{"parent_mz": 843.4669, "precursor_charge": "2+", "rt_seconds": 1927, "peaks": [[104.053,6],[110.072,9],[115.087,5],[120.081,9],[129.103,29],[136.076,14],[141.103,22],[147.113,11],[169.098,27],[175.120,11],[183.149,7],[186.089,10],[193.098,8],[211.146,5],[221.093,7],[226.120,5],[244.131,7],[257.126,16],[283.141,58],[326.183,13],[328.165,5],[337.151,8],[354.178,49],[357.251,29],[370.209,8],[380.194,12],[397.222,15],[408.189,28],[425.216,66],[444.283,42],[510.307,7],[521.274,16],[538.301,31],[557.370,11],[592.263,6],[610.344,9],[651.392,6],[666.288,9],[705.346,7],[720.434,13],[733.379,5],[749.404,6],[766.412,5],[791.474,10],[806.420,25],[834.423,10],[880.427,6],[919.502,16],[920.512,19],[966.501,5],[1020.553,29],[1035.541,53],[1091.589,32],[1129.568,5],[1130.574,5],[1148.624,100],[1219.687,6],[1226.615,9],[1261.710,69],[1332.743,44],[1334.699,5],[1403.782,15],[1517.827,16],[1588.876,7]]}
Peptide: PANAAIIDEAYISPIK, near certain
PTMs: none
Error: +9.3 ppm
Intensity explained: 77%
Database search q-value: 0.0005
From protein: Response receiver domain-containing protein (DVU_1748, Q72B88)
Measured neutral mass: 1684.919 Da
Specificity: one end was not made by the enzyme
Order not shown by the fragments: P14-I15
Peak labels:
- 129.103: y1-H2O
- 136.076: Imm-Y
- 141.103: a2
- 147.113: y1
- 169.098: b2
- 183.149: internal PI-CO
- 186.089: internal AN
- 211.146: internal PI
- 257.126: internal ANA
- 283.141: b3
- 326.183: a4
- 328.165: internal ANAA
- 337.151: b4-NH3
- 354.178: b4
- 357.251: y3
- 370.209: internal NAAI
- 397.222: a5
- 408.189: b5-NH3
- 425.216: b5
- 444.283: y4
- 510.307: a6
- 521.274: b6-NH3
- 538.301: b6
- 557.370: y5
- 720.434: y6
- 766.412: b8
- 791.474: y7
- 920.512: y8
- 966.501: b10
- 1035.541: y9
- 1129.568: b11
- 1130.574: b11 isotope
- 1148.624: y10
- 1261.710: y11
- 1332.743: y12
- 1403.782: y13
- 1517.827: y14
- 1588.876: y15

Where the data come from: Species listed for the study: Nitratidesulfovibrio vulgaris str. Hildenborough and Methanococcus maripaludis S2. Experimental condition: material: whole cells; medium: CCMA medium, anaerobic, 37 °C; time: stationary phase. Proteolysis: trypsin. Instrument and fragmentation method: Orbitrap Exploris 480, HCD.